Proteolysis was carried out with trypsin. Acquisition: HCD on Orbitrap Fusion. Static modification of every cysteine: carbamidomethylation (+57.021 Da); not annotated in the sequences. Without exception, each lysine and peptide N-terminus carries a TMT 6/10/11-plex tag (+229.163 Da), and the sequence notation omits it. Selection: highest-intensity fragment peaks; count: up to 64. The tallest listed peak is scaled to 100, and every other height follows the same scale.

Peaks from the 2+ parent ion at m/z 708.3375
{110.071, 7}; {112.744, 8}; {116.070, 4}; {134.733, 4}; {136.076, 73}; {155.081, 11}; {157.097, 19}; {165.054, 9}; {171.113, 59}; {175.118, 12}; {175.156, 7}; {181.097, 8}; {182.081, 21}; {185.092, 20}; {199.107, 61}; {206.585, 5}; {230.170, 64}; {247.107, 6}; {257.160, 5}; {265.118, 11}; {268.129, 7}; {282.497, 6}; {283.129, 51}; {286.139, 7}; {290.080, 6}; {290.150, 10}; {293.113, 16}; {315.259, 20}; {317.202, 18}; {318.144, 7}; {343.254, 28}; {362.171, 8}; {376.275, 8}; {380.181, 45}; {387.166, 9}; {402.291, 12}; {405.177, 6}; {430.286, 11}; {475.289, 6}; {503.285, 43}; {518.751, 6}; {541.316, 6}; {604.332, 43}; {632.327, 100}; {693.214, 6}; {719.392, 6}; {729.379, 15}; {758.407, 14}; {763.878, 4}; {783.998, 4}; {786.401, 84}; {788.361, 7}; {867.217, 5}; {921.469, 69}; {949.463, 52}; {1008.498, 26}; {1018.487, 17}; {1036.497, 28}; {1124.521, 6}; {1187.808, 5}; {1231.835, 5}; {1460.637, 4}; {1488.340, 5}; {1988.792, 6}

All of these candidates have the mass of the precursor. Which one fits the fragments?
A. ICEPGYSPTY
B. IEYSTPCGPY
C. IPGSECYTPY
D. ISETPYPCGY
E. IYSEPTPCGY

Answer: A, ICEPGYSPTY. Matches (b and y ions) = 10 for A, 2 for B, 4 for C, 3 for D and 2 for E.

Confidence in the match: 0.99
Peaks accounted for: b3 632.327 | b5 786.401 | imm Y 136.076 | a6 921.469 | intact tag 230.170 | int. PT 199.107 | int. PT-CO 171.113 | b6 949.463 | y2 283.129 | y3 380.181 | a3 604.332 | b2 503.285 | b7 1036.497 | b1 343.254 | a7 1008.498 | y1 182.081 | a1 315.259 | int. SP 185.092 | int. SP-CO 157.097 | b7-H2O 1018.487 | b4 729.379 | a5 758.407 | y2-H2O 265.118 | int. PG 155.081 | int. PT-H2O 181.097 | y3-H2O 362.171 | int. SPT 286.139 | int. PGY 318.144 | int. SPT-H2O 268.129 | int. PGYS 405.177 | a2 475.289 | int. CE 290.080